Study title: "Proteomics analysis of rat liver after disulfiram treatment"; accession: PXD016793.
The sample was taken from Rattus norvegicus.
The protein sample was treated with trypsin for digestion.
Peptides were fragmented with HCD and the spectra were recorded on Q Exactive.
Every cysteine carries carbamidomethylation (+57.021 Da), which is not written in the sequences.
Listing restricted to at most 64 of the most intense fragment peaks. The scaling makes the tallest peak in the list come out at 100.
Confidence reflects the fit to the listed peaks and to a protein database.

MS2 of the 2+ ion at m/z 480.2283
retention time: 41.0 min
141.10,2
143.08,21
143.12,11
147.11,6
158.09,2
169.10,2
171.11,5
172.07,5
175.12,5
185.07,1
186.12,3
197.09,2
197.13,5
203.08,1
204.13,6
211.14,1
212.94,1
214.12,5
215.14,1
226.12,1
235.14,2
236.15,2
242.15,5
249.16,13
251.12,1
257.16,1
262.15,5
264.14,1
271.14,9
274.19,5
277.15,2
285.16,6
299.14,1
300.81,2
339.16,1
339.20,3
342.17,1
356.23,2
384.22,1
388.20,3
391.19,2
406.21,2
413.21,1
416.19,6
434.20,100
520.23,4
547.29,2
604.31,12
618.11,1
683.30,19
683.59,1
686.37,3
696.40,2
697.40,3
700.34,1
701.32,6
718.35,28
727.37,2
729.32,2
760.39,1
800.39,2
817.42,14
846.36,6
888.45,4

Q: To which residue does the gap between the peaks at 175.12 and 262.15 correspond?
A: Spacing 87.03 -> serine (S), residue mass 87.03.

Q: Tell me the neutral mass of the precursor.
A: The calculation (m/z − 1.00728) × 2 returns 958.442 Da.

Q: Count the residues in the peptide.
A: Residue count: 7.

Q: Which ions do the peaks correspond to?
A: 683.30: y5; 249.16: a2; 846.36: y6; 262.15: y2; 175.12: y1; 520.23: y4; 277.15: b2; 391.19: y3; 158.09: y1-NH3

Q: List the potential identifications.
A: LYYEESR, probability 0.99

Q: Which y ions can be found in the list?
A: y1, y2, y3, y4, y5 and y6.

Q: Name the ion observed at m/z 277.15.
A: For m/z 277.15, the assignment is b2: the first 2 residues (LY), charge 1+.